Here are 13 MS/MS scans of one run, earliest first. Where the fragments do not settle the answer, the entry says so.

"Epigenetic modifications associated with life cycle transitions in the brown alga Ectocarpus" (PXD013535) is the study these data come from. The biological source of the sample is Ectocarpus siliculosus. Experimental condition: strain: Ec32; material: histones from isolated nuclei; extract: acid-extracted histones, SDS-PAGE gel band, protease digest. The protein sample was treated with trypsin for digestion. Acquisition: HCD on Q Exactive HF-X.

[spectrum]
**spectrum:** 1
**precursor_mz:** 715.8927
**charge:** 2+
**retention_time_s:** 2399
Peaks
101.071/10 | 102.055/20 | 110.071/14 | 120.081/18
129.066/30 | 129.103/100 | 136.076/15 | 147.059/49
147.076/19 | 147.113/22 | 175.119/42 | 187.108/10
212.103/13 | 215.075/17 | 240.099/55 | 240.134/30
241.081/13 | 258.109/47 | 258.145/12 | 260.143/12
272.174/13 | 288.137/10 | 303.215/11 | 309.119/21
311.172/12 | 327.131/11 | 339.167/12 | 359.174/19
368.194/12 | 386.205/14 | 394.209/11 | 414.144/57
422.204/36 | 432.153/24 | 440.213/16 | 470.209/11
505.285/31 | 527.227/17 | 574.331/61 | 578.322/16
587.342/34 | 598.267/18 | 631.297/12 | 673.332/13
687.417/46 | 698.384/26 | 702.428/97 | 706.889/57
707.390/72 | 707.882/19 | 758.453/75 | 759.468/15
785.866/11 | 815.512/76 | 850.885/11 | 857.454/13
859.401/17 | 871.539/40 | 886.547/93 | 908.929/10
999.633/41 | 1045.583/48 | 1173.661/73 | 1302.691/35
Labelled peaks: no assignments
Best hit: no reliable match

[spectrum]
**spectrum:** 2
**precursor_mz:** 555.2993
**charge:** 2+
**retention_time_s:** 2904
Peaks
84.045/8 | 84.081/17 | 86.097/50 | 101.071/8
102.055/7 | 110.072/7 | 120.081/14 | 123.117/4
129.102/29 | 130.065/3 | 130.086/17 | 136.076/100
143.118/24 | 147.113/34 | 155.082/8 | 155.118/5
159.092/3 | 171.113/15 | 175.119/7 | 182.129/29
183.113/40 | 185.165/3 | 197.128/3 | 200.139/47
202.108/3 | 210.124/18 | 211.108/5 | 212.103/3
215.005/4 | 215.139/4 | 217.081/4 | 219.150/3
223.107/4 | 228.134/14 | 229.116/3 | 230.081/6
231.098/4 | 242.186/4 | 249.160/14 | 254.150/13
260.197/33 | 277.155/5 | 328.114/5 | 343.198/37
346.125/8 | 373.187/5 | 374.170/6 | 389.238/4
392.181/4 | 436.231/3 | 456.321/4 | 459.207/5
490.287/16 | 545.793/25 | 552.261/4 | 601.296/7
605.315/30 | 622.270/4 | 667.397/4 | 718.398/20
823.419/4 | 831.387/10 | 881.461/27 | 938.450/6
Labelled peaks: {"y1": 147.113, "y2": 260.197, "y3": 389.238, "y4": 490.287, "y5": 605.315, "y6": 718.398, "y7": 881.461, "b2": 228.134, "y1-18": 129.102, "y1-17": 130.086, "y2-18": 242.186, "b2-18": 210.124, "b2-17": 211.108, "b3-18": 373.187, "b3-17": 374.170, "b5-18": 601.296, "b7-18": 831.387, "a1": 101.071, "a2": 200.139, "precursor-18^2": 545.793, "int(DT)": 217.081, "int(LD)": 229.116, "int(TE)": 231.098, "int(YL-28)": 249.160, "int(YL)": 277.155, "int(DTE-18)": 328.114, "int(DTE)": 346.125, "int(YLD)": 392.181, "int(LDTE)": 459.207, "immonium E-18": 84.045, "immonium K-17": 84.081, "immonium L/I": 86.097, "immonium E": 102.055, "immonium Y": 136.076}
Best hit: QVYLDTEIK as its M+1 isotope (99%)
Calculated mass: 1107.5812 Da
Matched intensity: 69%
Cleavages seen: 7 of 8
Stretches of unproven order: Q1-V2

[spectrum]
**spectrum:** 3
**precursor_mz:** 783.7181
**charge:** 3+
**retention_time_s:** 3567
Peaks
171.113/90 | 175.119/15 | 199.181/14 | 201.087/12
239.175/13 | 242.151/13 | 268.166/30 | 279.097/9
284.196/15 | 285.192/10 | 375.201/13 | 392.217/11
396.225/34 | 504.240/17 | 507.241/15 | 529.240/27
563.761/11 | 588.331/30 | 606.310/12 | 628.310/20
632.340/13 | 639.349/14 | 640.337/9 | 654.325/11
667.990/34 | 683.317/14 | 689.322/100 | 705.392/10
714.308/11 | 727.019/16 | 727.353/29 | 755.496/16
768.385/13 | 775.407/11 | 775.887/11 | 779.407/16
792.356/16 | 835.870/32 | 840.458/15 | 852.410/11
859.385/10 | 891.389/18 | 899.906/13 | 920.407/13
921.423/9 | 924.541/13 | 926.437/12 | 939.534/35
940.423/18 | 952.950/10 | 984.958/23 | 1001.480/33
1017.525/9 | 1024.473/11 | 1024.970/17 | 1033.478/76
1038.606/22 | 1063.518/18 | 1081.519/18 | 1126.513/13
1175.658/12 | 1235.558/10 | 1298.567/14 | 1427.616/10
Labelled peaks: {"y3": 375.201, "y4": 504.240, "y5": 632.340, "y6": 779.407, "y7": 926.437, "y9": 1126.513, "y9^2": 563.761, "y11": 1298.567, "y12": 1427.616, "y12^2": 714.308, "y14^2": 792.356, "y15^2": 835.870, "y16^2": 899.906, "y18^2": 984.958, "y19^2": 1033.478, "y19^3": 689.322, "y20^3": 727.019, "b2": 171.113, "b3": 284.196, "y16-17^2": 891.389, "y18-64^2": 952.950, "y19-64^2": 1001.480, "y19-18^2": 1024.473, "y19-17^2": 1024.970, "y20-17^2": 1081.519, "int(LPG)": 268.166, "int(PGLQ)": 396.225, "y20^3 M+1": 727.353}
Best hit: VALPGLQSGVEGDAEM(+15.99)FKENNK (99%)
Calculated mass: 2348.1318 Da
Matched intensity: 57%
Cleavages seen: 14 of 21
Stretches of unproven order: V1-A2, G5-L6, G9-V10, G12-D13, A14-E15, N20-K22

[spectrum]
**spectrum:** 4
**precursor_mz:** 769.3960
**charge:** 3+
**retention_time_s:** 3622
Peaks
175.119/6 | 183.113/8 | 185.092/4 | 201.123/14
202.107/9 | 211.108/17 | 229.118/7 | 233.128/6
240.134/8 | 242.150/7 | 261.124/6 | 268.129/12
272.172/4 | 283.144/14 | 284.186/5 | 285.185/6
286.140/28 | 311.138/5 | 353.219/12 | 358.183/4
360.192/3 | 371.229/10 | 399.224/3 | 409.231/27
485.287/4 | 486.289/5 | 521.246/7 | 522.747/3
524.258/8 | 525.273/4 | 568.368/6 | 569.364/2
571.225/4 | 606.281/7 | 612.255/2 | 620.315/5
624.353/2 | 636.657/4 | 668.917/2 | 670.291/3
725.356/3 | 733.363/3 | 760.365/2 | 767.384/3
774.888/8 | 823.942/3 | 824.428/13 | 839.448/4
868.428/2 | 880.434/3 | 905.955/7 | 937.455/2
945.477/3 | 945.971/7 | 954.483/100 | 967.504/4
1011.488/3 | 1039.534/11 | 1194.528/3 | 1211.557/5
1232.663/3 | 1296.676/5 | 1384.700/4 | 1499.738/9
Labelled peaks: no assignments
Best hit: no confident match

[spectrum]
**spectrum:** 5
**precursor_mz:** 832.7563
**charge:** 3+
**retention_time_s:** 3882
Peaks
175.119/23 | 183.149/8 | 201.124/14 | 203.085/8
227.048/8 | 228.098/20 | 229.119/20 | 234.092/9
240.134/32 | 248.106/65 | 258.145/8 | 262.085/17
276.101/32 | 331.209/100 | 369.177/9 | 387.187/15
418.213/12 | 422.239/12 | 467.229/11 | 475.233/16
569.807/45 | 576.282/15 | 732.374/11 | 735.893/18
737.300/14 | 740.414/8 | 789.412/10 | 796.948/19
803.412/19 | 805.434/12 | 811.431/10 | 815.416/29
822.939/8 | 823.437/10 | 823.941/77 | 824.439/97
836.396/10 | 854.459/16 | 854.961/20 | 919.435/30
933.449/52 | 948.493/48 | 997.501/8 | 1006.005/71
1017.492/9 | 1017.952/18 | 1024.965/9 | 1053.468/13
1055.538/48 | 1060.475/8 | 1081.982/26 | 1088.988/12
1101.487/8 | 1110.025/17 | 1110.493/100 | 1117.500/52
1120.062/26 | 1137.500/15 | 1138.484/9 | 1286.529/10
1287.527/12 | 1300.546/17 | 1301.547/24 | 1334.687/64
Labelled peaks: {"y1": 175.119, "y10^2": 569.807, "y14^2": 796.948, "y15^2": 854.459, "y18^2": 1006.005, "y19^2": 1055.538, "y20^2": 1120.062, "b3": 258.145, "b4": 387.187, "y18-17^2": 997.501, "b3-18": 240.134, "b4-18": 369.177, "y15^2 M+1": 854.961}
Best hit: GTVEVDGMDLILDGQRVPTSHTR (90%)
Calculated mass: 2495.2438 Da
Matched intensity: 21%
Cleavages seen: 7 of 22
Stretches of unproven order: G1-V3, D6-M8, L10-D13, G14-T22

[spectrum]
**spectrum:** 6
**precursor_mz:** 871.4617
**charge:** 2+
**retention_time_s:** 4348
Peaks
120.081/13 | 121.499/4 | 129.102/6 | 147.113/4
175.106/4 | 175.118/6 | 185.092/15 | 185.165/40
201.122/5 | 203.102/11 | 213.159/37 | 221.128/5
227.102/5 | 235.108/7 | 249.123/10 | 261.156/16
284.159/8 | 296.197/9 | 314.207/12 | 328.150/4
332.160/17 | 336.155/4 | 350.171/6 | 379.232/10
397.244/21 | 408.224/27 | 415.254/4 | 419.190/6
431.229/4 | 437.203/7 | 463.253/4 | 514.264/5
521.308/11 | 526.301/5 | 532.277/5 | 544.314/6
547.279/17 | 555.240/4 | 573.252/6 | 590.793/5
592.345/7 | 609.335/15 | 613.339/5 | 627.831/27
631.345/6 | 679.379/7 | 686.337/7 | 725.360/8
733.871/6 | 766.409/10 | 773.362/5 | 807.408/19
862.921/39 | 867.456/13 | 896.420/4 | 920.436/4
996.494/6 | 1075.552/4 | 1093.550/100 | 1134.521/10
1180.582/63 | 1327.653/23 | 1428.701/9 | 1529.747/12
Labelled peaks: {"y1": 147.113, "y3": 261.156, "y4": 408.224, "y5": 521.308, "y6": 592.345, "y7": 679.379, "y8": 766.409, "y9": 867.456, "y10": 996.494, "y11": 1093.550, "y11^2": 547.279, "y12": 1180.582, "y12^2": 590.793, "y13": 1327.653, "y14": 1428.701, "y15": 1529.747, "b2": 213.159, "b3": 314.207, "b4": 415.254, "y1-18": 129.102, "b3-18": 296.197, "b4-18": 397.244, "b5-18": 544.314, "b6-18": 631.345, "a2": 185.165, "int(TT-28)": 175.106, "int(SP)": 185.092, "int(VT)": 201.122, "int(TT)": 203.102, "int(TF-28)": 221.128, "int(PE)": 227.102, "int(FS)": 235.108, "int(TF)": 249.123, "int(PET)": 328.150, "int(FSP)": 332.160, "int(TFS)": 336.155, "int(TTF)": 350.171, "int(TTFS)": 437.203, "int(PETSSA)": 573.252, "immonium F": 120.081}
Best hit: LVTTFSPETSSAIFGGK (90%)
Calculated mass: 1740.8934 Da
Matched intensity: 73%
Cleavages seen: 14 of 16
Stretches of unproven order: L1-V2

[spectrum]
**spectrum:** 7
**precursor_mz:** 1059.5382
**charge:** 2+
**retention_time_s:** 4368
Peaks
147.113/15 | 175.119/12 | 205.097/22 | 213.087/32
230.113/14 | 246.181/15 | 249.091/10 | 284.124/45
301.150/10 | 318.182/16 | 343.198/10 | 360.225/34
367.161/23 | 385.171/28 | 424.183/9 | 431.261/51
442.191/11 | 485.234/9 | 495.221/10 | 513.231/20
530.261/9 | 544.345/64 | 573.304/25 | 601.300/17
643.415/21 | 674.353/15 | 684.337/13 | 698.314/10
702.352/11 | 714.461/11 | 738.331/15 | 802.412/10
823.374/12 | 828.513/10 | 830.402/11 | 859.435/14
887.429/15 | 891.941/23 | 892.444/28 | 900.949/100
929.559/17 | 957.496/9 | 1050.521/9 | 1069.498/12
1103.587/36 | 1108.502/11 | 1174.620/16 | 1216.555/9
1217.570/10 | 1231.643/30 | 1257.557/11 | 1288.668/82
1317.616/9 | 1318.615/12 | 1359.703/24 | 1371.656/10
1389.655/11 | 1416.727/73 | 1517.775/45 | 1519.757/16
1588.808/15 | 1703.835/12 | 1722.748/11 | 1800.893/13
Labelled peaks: {"y1": 147.113, "y2": 246.181, "y3": 360.225, "y4": 431.261, "y5": 544.345, "y6": 643.415, "y10": 1103.587, "y11": 1174.620, "y12": 1231.643, "y13": 1288.668, "y14": 1359.703, "y15": 1416.727, "y16": 1517.775, "y17": 1588.808, "y18": 1703.835, "y19": 1800.893, "y19^2": 900.949, "y20^2": 957.496, "b2": 205.097, "b3": 318.182, "b5": 530.261, "b6": 601.300, "b7": 702.352, "b9": 830.402, "b10": 887.429, "y3-17": 343.198, "y19-18^2": 891.941, "y19-17^2": 892.444, "b7-18": 684.337, "a6": 573.304, "a7": 674.353, "a9": 802.412, "a10": 859.435, "int(PD)": 213.087, "int(ATG)": 230.113, "int(PDA)": 284.124, "int(ATGA)": 301.150, "int(PDAT)": 385.171, "int(PDATG)": 442.191, "int(PDATGA)": 513.231}
Best hit: FGLPDATGAGGAC(+71.04)TNAVLANVK (70%) or another sequence or form (30%)

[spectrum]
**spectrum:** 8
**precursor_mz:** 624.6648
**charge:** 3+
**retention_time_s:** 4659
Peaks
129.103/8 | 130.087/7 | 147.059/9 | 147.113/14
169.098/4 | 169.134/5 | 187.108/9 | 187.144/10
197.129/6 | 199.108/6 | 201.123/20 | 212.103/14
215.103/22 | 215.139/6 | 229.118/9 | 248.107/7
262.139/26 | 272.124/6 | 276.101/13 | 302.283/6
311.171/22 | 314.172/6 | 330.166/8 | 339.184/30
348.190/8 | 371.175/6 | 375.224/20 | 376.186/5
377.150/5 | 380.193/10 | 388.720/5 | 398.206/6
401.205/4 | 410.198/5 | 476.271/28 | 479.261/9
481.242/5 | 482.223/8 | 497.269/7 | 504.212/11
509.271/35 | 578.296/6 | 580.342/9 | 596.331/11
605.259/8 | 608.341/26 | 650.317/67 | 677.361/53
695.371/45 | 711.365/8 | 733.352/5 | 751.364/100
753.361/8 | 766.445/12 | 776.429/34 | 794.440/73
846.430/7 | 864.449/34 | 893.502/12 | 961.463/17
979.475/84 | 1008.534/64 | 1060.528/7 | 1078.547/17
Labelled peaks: {"y1": 147.113, "y2": 262.139, "y3": 375.224, "y4": 476.271, "y5": 650.317, "y6": 751.364, "y6^2": 376.186, "y7": 864.449, "y8": 979.475, "y9": 1078.547, "b2": 197.129, "b5": 509.271, "b6": 608.341, "b7": 695.371, "b8": 794.440, "b9": 893.502, "b10": 1008.534, "y1-18": 129.103, "y1-17": 130.087, "y6-18": 733.352, "y7-18": 846.430, "y8-18": 961.463, "y9-18": 1060.528, "b7-18": 677.361, "b8-18": 776.429, "a2": 169.134, "a6": 580.342, "a8": 766.445, "int(VS-18)": 169.098, "int(VS)": 187.108, "int(LT-28)": 187.144, "int(PT)": 199.108, "int(DL-28)": 201.123, "int(PN)": 212.103, "int(VD)": 215.103, "int(LT)": 215.139, "int(DL)": 229.118, "int(TC(+71.04)-28)": 248.107, "int(TC(+71.04))": 276.101, "int(PNV)": 311.171, "int(VVD)": 314.172, "int(DLT)": 330.166, "int(TC(+71.04)T)": 377.150, "int(PNVS)": 398.206, "int(SVVD)": 401.205, "int(PNVSV)": 497.269, "int(DLTC(+71.04))": 504.212}
Best hit: VPTPNVSVVDLTC(+71.04)TLDK (90%)
Calculated mass: 1870.9710 Da
Matched intensity: 87%
Cleavages seen: 13 of 16
Stretches of unproven order: V1-P2, T3-N5

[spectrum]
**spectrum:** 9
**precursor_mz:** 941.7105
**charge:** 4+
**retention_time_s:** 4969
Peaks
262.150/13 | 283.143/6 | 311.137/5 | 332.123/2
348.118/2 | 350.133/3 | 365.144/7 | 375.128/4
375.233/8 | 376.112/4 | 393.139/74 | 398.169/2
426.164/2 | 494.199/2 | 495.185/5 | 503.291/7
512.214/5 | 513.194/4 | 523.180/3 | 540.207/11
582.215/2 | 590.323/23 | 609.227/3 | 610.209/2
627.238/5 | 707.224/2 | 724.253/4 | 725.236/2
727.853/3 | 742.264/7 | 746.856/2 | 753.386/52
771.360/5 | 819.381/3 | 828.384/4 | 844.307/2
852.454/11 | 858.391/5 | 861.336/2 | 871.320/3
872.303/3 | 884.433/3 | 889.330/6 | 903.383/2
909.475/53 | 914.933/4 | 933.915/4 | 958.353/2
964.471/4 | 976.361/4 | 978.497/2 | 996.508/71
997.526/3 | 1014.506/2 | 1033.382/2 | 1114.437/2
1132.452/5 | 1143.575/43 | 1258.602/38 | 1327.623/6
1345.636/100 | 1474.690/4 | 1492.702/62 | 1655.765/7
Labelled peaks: no assignments
Best hit: unknown

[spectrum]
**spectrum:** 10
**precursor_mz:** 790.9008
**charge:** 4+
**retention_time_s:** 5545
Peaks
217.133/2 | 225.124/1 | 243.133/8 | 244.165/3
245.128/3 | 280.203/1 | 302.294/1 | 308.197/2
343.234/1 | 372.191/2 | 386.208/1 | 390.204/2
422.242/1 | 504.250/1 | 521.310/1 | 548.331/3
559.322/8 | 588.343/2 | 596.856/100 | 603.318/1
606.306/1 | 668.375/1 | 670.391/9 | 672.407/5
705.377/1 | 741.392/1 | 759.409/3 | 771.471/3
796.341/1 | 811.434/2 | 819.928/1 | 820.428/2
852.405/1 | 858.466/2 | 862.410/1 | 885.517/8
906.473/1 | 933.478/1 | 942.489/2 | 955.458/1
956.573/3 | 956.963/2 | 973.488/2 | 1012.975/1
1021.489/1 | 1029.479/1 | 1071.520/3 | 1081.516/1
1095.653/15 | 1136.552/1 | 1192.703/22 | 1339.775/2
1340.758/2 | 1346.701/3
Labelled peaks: {"y3": 343.234, "y9": 858.466, "y10": 973.488, "y11": 1136.552, "y13": 1346.701, "y17^2": 956.963, "y19^2": 1071.520, "b5": 504.250, "b6": 603.318, "b8": 759.409, "b9": 906.473, "b8-18": 741.392}
Best hit: TAM(+15.99)LAVVGFLTQENWHPLYN(+0.98)GGLSSNPVK (85%) or another sequence or form (15%)
Calculated mass: 3159.5699 Da
Matched intensity: 9%
Cleavages seen: 11 of 28
Stretches of unproven order: T1-A5, V7-G8, T11-Q12, E13-H16, P17-L18, G21-N26, P27-K29

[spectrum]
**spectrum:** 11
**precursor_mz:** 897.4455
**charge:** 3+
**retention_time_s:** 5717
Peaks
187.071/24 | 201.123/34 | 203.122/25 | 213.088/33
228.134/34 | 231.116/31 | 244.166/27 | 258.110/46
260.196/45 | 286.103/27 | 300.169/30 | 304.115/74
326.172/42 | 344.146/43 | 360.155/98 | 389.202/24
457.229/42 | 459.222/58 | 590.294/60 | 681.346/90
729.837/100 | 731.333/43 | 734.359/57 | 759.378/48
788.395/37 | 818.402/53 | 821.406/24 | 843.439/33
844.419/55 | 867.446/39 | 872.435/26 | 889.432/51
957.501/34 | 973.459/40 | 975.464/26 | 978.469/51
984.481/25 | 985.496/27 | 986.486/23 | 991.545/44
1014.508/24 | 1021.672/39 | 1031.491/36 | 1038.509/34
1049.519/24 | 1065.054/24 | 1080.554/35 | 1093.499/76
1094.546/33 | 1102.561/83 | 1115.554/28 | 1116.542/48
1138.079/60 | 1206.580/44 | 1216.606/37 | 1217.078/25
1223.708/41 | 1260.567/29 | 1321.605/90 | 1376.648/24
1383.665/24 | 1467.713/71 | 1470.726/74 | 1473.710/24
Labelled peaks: {"y5": 681.346, "y7": 867.446, "y8": 1014.508, "y10": 1260.567, "y12": 1470.726, "b2": 213.088, "b3": 360.155, "b4": 459.222, "b9": 985.496, "a9": 957.501}
Best hit: DPFVIGDQLSFPLDMFSVPHHYK as its M+1 isotope (85%) or another sequence or form (15%)
Calculated mass: 2688.3046 Da
Matched intensity: 18%
Cleavages seen: 9 of 22
Stretches of unproven order: D1-P2, I5-L9, S10-F11, P12-L13, D14-M15, S17-V18, P19-K23

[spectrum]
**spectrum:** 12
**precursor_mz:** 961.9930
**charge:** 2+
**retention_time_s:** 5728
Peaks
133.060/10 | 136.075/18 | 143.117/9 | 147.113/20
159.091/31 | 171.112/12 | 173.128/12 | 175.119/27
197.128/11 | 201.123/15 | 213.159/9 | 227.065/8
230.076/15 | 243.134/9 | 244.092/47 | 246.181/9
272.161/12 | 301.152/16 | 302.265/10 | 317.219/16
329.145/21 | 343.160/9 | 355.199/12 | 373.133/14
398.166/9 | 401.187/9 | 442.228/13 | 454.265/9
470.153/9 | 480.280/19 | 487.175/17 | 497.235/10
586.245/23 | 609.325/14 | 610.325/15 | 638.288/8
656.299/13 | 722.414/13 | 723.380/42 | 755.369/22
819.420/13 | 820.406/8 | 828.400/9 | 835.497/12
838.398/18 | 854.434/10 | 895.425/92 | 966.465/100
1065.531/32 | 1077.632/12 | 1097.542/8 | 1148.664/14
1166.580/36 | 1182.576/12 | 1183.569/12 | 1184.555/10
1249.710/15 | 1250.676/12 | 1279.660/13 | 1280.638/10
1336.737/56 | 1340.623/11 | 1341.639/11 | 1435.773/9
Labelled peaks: {"y1": 147.113, "y4": 480.280, "y5": 609.325, "y6": 722.414, "y7": 835.497, "y9": 1077.632, "y10": 1148.664, "y11": 1249.710, "y12": 1336.737, "b2": 244.092, "b3": 373.133, "b4": 487.175, "b5": 586.245, "b2-17": 227.065, "b4-17": 470.153, "b11-18": 1182.576, "b11-17": 1183.569, "int(NVS)": 301.152, "int(ENV)": 343.160, "immonium Y": 136.075, "y5 M+1": 610.325}
Best hit: DQENVSTAELLLEGYLK as its M+1 isotope (98%)
Calculated mass: 1920.9680 Da
Matched intensity: 33%
Cleavages seen: 12 of 16
Stretches of unproven order: D1-Q2, E9-L10, G14-L16

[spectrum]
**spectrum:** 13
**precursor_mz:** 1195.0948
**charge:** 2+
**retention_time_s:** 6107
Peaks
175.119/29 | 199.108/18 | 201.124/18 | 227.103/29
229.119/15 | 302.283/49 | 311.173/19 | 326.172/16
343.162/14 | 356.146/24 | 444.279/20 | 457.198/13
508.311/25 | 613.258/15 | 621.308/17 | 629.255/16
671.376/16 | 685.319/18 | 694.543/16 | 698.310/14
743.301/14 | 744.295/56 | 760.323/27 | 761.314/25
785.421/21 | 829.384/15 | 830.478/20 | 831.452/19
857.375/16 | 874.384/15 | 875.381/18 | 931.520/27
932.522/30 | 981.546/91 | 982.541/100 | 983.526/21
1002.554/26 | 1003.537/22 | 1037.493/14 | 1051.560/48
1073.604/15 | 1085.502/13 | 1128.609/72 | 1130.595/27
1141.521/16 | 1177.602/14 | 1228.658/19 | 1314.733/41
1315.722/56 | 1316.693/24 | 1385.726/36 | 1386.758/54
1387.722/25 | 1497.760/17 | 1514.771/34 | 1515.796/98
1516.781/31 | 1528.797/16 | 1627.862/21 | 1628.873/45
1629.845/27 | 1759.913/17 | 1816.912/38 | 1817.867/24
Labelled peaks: {"y4": 508.311, "y5": 671.376, "y6": 785.421, "y8": 981.546, "y9": 1128.609, "y11": 1314.733, "y12": 1385.726, "y13": 1514.771, "y14": 1627.862, "b2": 229.119, "b3": 343.162, "b7": 761.314, "b8": 874.384, "y13-17": 1497.760, "b6-17": 613.258, "b7-18": 743.301, "b7-17": 744.295, "b8-17": 857.375, "a2": 201.124, "int(PVN)": 311.173, "b8 M+1": 875.381, "y8 M+1": 982.541, "y14 M+1": 1628.873}
Best hit: LDNTEGMIEASVFPVNYFTLK as its M+1 isotope (99%)
Calculated mass: 2387.1719 Da
Matched intensity: 41%
Cleavages seen: 11 of 20
Stretches of unproven order: L1-D2, T4-M7, S11-V12, P14-V15, F18-K21